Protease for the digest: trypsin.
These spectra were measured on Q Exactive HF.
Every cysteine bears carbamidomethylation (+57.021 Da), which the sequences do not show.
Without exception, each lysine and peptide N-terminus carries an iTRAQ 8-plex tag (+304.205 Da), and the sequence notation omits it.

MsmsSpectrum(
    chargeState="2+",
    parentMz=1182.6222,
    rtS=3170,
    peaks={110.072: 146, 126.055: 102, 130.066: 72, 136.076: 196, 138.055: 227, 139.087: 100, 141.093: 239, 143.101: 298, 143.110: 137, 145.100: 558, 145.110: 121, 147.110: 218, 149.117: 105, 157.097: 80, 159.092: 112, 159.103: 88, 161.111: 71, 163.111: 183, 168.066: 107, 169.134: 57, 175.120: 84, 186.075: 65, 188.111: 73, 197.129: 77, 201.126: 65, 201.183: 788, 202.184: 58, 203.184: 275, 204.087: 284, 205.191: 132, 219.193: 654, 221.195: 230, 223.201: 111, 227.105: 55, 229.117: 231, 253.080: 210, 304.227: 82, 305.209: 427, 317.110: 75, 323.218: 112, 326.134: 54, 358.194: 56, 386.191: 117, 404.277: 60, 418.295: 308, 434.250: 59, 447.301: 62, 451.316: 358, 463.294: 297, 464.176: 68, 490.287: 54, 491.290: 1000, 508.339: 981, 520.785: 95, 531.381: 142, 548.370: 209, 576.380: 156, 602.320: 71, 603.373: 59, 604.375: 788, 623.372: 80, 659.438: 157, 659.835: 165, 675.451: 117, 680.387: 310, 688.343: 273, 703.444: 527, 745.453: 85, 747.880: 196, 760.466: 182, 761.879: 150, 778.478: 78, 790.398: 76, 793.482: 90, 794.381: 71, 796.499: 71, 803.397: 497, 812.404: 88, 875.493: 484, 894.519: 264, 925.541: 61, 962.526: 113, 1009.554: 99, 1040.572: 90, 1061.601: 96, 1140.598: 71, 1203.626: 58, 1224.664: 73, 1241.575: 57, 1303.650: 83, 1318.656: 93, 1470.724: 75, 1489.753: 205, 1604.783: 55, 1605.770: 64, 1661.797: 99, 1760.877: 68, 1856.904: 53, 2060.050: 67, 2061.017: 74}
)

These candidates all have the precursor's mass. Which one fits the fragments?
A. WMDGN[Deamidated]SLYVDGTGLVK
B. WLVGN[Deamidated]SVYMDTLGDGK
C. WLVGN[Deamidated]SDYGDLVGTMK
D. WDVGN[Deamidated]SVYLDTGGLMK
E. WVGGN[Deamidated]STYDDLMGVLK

(B)

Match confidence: very strong, 99%
Assignments: imm(Y) = 136.076, imm(W) = 159.092, y1+ = 451.316, a1+ = 463.294, b1+ = 491.290, y2+ = 508.339, a2+ = 576.380, b2+ = 604.375, y3+ = 623.372, a3+ = 675.451, y4+ = 680.387, b3+ = 703.444, b4+ = 760.466, y5+ = 793.482, y12-NH3++ = 794.381, b5+ = 875.493, y6+ = 894.519, b6+ = 962.526, y7+ = 1009.554, b7+ = 1061.601, y8+ = 1140.598, b8+ = 1224.664, y9+ = 1303.650, b10+ = 1470.724, y11+ = 1489.753, y12+ = 1604.783, y13+ = 1661.797, y14+ = 1760.877, b14+ = 1856.904